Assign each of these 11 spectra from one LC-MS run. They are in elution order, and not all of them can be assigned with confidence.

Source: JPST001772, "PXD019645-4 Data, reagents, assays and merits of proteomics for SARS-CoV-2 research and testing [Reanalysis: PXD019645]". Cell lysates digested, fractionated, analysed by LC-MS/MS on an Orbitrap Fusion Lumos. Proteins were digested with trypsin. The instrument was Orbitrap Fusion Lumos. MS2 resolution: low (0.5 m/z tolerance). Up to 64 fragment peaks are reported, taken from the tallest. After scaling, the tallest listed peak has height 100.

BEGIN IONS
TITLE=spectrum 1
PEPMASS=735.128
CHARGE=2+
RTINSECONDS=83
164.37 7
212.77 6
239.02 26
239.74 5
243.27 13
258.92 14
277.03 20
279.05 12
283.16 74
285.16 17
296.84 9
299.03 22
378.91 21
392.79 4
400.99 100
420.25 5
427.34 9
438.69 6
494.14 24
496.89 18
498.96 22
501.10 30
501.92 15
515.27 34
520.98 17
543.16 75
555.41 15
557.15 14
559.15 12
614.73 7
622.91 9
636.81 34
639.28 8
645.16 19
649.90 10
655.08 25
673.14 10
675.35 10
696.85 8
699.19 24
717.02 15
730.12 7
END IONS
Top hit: unknown

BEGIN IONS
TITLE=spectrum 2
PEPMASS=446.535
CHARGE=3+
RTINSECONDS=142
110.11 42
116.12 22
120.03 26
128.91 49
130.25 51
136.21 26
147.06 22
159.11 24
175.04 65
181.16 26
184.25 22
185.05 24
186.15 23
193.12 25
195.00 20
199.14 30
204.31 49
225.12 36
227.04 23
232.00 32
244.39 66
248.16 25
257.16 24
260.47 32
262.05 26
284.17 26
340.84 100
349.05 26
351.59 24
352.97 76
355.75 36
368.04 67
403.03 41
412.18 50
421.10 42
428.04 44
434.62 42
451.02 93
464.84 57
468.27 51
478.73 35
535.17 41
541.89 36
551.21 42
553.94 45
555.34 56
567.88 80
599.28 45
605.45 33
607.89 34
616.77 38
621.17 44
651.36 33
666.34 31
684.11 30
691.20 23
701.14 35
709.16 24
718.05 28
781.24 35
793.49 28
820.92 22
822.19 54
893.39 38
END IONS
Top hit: unassigned

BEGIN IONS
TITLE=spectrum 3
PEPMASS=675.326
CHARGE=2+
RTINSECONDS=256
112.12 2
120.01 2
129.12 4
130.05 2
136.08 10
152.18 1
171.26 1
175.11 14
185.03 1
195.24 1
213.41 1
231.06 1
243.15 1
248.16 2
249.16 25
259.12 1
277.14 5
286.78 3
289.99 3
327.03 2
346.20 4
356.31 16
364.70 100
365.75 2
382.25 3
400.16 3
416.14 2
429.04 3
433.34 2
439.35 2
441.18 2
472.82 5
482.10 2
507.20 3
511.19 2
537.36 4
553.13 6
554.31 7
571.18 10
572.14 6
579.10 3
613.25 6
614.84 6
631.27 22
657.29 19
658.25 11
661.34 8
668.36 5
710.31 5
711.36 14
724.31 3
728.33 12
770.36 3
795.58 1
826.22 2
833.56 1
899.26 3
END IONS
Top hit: YIETDPANRDR (confidence 90%)
Mods: none
Bond coverage: 7 of 10
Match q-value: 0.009
Ions assigned:
m/z 175.11: y1
m/z 249.16: a2
m/z 277.14: b2
m/z 289.99: y2
m/z 364.70: y6 2+
m/z 472.82: y8 2+
m/z 507.20: b4
m/z 537.36: y9 2+
m/z 613.25: y5-H2O
m/z 631.27: y5
m/z 710.31: y6-H2O
m/z 711.36: y6-NH3
m/z 728.33: y6

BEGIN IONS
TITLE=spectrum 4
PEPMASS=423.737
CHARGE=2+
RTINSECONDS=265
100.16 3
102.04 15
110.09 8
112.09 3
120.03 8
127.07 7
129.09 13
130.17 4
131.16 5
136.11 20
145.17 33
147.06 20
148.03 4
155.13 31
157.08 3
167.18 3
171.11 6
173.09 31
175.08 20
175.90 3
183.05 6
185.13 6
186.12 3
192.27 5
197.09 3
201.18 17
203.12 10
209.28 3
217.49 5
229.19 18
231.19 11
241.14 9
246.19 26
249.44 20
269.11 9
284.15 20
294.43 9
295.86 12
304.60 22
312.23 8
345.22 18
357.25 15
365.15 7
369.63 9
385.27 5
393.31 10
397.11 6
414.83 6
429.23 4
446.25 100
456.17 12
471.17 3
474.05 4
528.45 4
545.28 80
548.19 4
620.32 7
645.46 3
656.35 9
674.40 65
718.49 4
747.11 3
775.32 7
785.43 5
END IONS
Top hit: ATEVTVAR (confidence 99%)
Mods: none
Bond coverage: 6 of 7
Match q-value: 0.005
Ions assigned:
m/z 145.17: a2
m/z 155.13: b2-H2O
m/z 157.08: y1-H2O
m/z 173.09: b2
m/z 175.08: y1
m/z 229.19: y2-NH3
m/z 246.19: y2
m/z 284.15: b3-H2O
m/z 345.22: y3
m/z 414.83: parent-H2O 2+
m/z 429.23: y4-NH3
m/z 446.25: y4
m/z 545.28: y5
m/z 656.35: y6-H2O
m/z 674.40: y6

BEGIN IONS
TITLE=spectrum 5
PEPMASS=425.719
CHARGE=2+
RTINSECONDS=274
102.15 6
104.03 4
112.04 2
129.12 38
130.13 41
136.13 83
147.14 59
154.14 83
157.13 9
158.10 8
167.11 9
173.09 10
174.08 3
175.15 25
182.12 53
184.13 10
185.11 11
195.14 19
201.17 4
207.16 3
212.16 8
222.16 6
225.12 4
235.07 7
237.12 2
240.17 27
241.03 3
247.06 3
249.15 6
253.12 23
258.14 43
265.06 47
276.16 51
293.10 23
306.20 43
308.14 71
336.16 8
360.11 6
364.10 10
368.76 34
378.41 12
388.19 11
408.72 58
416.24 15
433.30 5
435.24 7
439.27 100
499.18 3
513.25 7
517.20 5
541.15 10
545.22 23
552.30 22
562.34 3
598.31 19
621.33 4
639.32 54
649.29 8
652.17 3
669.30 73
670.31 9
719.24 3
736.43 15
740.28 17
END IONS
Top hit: NPSIYEK (confidence 98%)
Mods: none
Bond coverage: 6 of 6
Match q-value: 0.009
Ions assigned:
m/z 129.12: y1-H2O
m/z 136.13: Y immonium
m/z 147.14: y1
m/z 184.13: a2
m/z 195.14: b2-NH3
m/z 212.16: b2
m/z 276.16: y2
m/z 368.76: y6 2+
m/z 439.27: y3
m/z 552.30: y4
m/z 621.33: y5-H2O
m/z 639.32: y5
m/z 736.43: y6

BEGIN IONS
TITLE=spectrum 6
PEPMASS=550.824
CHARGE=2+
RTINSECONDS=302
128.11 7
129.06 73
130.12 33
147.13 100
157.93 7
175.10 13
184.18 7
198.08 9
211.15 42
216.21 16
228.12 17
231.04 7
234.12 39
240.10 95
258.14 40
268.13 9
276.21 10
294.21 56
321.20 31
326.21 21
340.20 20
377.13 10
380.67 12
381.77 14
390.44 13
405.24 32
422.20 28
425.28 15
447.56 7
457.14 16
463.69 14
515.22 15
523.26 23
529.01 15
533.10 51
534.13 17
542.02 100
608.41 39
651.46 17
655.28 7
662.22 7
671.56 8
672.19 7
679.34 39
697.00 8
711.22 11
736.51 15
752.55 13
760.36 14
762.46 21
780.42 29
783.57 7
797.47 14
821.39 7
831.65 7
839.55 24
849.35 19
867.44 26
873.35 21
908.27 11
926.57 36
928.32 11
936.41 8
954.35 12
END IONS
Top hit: ARLPLGATSSK (confidence 99%)
Mods: none
Bond coverage: 8 of 10
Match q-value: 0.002
Ions assigned:
m/z 129.06: y1-H2O
m/z 147.13: y1
m/z 211.15: b2-NH3
m/z 228.12: b2
m/z 234.12: y2
m/z 321.20: y3
m/z 340.20: b7 2+
m/z 380.67: y8 2+
m/z 422.20: y4
m/z 515.22: y10 2+
m/z 542.02: parent-H2O 2+
m/z 608.41: b6
m/z 651.46: a7
m/z 679.34: b7
m/z 760.36: y8
m/z 762.46: b8-H2O
m/z 780.42: b8
m/z 867.44: b9
m/z 873.35: y9
m/z 936.41: b10-H2O

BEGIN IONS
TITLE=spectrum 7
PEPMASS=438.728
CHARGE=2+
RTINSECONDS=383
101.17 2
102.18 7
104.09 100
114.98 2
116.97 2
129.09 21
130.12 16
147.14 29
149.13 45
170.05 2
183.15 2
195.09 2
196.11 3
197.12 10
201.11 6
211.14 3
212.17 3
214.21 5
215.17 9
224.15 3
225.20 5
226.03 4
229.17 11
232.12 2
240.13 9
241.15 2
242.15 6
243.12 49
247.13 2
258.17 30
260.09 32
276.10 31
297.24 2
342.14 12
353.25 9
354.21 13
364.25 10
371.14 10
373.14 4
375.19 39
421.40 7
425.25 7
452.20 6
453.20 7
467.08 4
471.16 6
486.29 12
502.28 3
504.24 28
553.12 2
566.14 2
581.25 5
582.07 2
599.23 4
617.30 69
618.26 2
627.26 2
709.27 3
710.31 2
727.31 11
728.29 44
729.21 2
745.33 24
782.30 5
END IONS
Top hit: MQLEVEK (confidence 95%)
Mods: none
Bond coverage: 6 of 6
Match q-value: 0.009
Ions assigned:
m/z 129.09: y1-H2O
m/z 147.14: y1
m/z 232.12: a2
m/z 242.15: b2-H2O
m/z 243.12: b2-NH3
m/z 260.09: b2
m/z 276.10: y2
m/z 364.25: y6-H2O 2+
m/z 373.14: b3
m/z 375.19: y3
m/z 486.29: y4-H2O
m/z 502.28: b4
m/z 504.24: y4
m/z 599.23: y5-H2O
m/z 617.30: y5
m/z 618.26: y5 iso1
m/z 727.31: y6-H2O
m/z 745.33: y6

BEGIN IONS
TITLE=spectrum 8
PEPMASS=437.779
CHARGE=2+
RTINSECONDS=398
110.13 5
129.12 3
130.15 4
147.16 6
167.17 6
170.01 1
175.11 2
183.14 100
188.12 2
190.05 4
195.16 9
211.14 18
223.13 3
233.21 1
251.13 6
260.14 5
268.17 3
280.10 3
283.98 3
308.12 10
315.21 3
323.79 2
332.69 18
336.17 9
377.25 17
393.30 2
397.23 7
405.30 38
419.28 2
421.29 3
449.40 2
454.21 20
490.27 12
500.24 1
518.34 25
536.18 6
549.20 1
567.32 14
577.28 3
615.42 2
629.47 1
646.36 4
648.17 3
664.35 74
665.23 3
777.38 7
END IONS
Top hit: LPPPVVPR (confidence 30%)
Ions assigned:
m/z 175.11: y1
m/z 183.14: a2
m/z 211.14: b2
m/z 280.10: a3
m/z 308.12: b3
m/z 332.69: y6 2+
m/z 377.25: a4
m/z 405.30: b4
m/z 567.32: y5
m/z 646.36: y6-H2O
m/z 664.35: y6
m/z 665.23: y6 iso1

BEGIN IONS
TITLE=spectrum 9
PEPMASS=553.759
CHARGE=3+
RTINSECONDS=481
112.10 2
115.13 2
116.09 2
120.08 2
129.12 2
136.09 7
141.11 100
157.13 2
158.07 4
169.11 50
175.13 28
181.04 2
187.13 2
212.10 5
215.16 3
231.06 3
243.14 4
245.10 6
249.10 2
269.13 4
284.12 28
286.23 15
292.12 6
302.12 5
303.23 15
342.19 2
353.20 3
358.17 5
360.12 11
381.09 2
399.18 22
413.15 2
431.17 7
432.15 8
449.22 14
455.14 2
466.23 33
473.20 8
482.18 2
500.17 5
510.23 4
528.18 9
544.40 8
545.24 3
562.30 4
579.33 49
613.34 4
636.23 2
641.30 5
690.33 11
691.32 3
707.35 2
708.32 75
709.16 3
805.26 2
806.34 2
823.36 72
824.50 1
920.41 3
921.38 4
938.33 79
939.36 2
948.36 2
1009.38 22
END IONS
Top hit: unidentified

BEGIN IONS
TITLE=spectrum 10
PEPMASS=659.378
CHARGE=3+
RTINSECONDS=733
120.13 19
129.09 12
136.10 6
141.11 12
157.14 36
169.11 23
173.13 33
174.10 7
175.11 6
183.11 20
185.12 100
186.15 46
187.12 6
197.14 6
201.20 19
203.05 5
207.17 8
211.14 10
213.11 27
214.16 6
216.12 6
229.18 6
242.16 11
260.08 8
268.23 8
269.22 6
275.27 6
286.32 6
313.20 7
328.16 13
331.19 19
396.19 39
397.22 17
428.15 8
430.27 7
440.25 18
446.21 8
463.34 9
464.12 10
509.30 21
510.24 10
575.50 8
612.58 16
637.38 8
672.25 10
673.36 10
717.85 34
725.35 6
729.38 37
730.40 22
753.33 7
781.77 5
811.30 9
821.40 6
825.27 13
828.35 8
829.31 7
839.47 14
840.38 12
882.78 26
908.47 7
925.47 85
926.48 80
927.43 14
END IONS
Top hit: QGIDKKIVIYVQQTTNK (confidence 35%)
Ions assigned:
m/z 129.09: y1-H2O
m/z 136.10: Y immonium
m/z 169.11: b2-NH3
m/z 396.19: b4-H2O
m/z 446.21: y4-NH3
m/z 463.34: y4
m/z 717.85: y12 2+
m/z 839.47: y14 2+

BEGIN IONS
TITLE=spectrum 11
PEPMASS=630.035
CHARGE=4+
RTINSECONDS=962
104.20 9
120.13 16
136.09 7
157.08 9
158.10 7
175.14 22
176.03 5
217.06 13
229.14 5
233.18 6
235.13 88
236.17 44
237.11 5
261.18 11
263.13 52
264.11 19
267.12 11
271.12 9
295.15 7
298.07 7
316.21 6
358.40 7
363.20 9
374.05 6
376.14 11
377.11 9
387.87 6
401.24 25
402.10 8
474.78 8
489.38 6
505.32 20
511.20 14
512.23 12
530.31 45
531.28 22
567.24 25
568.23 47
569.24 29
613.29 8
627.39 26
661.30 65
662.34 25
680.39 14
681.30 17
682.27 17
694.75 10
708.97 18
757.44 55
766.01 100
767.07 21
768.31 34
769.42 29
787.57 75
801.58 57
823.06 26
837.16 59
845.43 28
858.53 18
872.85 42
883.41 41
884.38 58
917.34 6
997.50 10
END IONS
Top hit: not identified